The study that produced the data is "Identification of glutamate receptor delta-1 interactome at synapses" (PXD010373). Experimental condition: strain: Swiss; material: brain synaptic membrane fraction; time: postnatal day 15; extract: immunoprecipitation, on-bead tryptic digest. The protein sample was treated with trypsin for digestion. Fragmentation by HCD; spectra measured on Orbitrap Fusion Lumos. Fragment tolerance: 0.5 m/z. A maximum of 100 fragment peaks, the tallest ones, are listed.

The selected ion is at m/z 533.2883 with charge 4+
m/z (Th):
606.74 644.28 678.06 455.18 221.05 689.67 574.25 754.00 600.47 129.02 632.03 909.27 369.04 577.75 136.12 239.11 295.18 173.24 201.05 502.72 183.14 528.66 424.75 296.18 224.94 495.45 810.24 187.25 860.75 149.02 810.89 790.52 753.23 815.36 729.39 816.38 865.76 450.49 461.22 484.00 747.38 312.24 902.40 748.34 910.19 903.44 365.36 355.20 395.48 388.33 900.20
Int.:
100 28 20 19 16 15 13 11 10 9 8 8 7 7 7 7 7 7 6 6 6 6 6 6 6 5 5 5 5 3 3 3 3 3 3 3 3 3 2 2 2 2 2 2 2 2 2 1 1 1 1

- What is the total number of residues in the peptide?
  The peptide has 20 residues.

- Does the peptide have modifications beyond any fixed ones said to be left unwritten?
  No, there is none to report.

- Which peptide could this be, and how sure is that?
  VTLPTIKDGSEAYRPGAAQR
Chance of being right: 0.99
Alternative assignments: none

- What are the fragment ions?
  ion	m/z
y12++	632.03
y13++	689.67
y16+++	574.25
y18+++	644.28
y19+++	678.06
b2	201.05
b12++	606.74
y17-H2O+++	600.47
b2-H2O	183.14
a2	173.24
immonium Y	136.12

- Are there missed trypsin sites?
  1 altogether: after K7.

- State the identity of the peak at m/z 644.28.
  The ion at m/z 644.28 is y18+++, corresponding to the last 18 residues (LPTIKDGSEAYRPGAAQR), charge 3+.

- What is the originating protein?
  Serine/threonine-protein kinase MARK1 (Mark1, Q8VHJ5), residues 564 to 583.

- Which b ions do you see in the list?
  b2 and b12.